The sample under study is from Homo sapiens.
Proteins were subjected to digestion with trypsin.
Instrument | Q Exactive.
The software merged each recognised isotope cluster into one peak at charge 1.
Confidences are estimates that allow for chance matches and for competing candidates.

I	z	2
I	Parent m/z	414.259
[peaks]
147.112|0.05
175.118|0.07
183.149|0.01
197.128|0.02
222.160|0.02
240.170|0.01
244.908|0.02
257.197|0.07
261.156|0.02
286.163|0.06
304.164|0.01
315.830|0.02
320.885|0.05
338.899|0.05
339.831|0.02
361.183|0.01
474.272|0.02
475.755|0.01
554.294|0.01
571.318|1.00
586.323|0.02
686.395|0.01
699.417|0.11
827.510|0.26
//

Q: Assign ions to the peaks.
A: {"y_1 +R": 175.118, "y_2 +E": 304.164, "y_3 +G": 361.183, "y_4 +L": 474.272, "y_5 +P": 571.318, "y_5^2+": 286.163, "y_6 +K": 699.417, "b_2 +KK": 257.197, "y_5-NH3": 554.294, "b_2-NH3": 240.170, "prec": 827.510}

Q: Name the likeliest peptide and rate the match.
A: KKPLGER (secure)

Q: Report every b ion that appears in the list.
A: b2.

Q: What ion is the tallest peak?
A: Peak m/z 571.318 -> y_5: the last 5 residues (PLGER), charge 1+.